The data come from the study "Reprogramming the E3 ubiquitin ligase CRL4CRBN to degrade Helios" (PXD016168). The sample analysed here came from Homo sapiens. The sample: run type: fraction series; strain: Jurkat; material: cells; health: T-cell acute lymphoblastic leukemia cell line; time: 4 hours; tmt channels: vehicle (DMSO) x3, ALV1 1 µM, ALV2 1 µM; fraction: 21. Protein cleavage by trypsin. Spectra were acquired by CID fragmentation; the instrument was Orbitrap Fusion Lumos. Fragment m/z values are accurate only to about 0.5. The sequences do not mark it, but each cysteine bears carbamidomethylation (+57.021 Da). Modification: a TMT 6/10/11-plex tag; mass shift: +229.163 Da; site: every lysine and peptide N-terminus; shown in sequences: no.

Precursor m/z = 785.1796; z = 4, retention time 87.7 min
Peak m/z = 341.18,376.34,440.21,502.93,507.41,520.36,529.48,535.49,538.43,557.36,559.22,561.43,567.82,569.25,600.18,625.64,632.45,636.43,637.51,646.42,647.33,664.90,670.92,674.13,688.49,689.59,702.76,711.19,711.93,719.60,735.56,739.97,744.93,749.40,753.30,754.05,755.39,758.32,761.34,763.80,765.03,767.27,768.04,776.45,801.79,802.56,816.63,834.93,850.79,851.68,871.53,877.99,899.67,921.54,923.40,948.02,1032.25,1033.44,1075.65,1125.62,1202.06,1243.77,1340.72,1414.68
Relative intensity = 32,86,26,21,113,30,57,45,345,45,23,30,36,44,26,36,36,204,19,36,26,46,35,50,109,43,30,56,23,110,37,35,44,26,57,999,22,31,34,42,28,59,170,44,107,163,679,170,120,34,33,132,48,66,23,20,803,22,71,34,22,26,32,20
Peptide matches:
- AKPPPGGGEQEPPPPPAPQDVEMK - 99%
Mods: only the fixed ones
Elemental formula: C132[13C]12H228N31[15N]3O41S
Monoisotopic mass: 3136.6836 Da
Mass error: +1.8 ppm
Explained intensity: 67%
Protein match: 26S proteasome non-ATPase regulatory subunit 3 (PSMD3, O43242)
Neutral mass: 3136.689 Da
Peak identities: 376.34 is y1; 507.41 is y2; 538.43 is y7^2; 636.43 is y3; 637.51 is y3 13C; 670.92 is y10^2; 719.60 is y11^2; 735.56 is y4; 754.05 is b11^2; 768.04 is y12^2; 802.56 is b12^2; 816.63 is y13^2; 850.79 is b13^2; 899.67 is b14^2; 1032.25 is b17^2; 1075.65 is y7; 1243.77 is y9; 1340.72 is y10